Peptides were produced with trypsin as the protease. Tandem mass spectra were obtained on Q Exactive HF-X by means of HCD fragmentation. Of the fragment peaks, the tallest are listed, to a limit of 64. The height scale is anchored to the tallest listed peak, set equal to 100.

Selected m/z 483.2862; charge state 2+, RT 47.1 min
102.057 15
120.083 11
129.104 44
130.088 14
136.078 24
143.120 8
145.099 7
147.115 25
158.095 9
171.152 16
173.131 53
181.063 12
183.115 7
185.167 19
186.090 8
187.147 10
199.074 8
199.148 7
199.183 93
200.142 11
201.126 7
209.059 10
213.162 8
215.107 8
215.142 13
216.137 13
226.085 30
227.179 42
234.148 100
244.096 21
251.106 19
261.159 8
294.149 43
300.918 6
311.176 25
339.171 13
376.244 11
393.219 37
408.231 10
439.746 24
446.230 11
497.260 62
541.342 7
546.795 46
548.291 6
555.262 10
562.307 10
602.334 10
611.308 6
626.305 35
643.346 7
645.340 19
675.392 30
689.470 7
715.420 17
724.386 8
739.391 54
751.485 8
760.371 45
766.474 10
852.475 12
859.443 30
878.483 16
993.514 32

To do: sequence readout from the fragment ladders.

The precursor, m/z 483.2862 with charge state 2+, has neutral mass 964.558 Da.

y ladder as read from the C-terminus, with water plus a proton (19.018) as the base:
y1 147.115: +128.097 = K
y2 261.159: +114.044 = N
y3 408.231: +147.072 = F
y4 555.262: +147.031 = M(+15.99)
y5 626.305: +71.043 = A
y6 739.391: +113.086 = L/I
y7 852.475: +113.084 = L/I
Last y -> MH+ (whole peptide): 113.09 = L/I

LLIAM[Oxidation]FNK matches; calculated mass 964.542 Da. The steps do not tell L from I, so the letters chosen there are not shown by the ladders.

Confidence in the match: near certain, 99%
Annotated peaks:
120.08  immonium F
129.10  y(1)-H2O
130.09  y(1)-NH3
147.12  y(1)
199.18  a(2)
227.18  b(2)
261.16  y(2)
408.23  y(3)
555.26  y(4)
562.31  y(5)-CH4SO
626.31  y(5)
675.39  y(6)-CH4SO
739.39  y(6)
852.48  y(7)
Probably co-isolated: ENIVDYLRPDSK [z=3] - y(2) 234.15, b(2) 244.10, y(4) 446.23, y(5) 602.33, y(6) 715.42, y(7) 878.48, y(8) 993.51